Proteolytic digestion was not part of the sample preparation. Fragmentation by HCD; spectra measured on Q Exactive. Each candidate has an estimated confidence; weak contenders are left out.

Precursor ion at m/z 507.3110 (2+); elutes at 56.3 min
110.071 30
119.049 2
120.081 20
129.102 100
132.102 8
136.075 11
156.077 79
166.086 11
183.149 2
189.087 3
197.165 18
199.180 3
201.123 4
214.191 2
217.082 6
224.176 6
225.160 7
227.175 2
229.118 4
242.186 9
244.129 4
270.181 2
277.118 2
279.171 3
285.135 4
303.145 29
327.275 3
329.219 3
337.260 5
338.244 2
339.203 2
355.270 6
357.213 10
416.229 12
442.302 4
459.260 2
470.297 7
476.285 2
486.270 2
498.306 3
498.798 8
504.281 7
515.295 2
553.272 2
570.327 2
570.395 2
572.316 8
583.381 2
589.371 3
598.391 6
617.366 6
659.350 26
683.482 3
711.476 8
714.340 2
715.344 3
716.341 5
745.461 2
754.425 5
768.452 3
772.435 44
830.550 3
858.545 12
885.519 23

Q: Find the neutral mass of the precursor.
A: It is 1012.607 Da, since (m/z − 1.00728) × 2 gives that value.

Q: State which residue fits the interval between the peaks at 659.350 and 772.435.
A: The residue matching the gap of 113.085 is leucine or isoleucine (L/I), residue mass 113.084.

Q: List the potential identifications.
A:
#1 KLLSGVLFH	99%

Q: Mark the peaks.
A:
110.071 immonium H
120.081 immonium F
156.077 y1
199.180 internal LL-CO
201.123 internal LS
214.191 a2
224.176 b2-H2O
225.160 b2-NH3
227.175 internal LL
242.186 b2
244.129 internal SGV
270.181 internal GVL
285.135 y2-H2O
303.145 y2
327.275 a3
337.260 b3-H2O
338.244 b3-NH3
355.270 b3
357.213 internal LSGV
416.229 y3
442.302 b4
498.306 prec-H2O(2+)
498.798 prec-NH3(2+)
515.295 y4
570.395 a6
572.316 y5
598.391 b6
659.350 y6
683.482 a7
711.476 b7
754.425 y7-H2O
772.435 y7
830.550 a8
858.545 b8
885.519 y8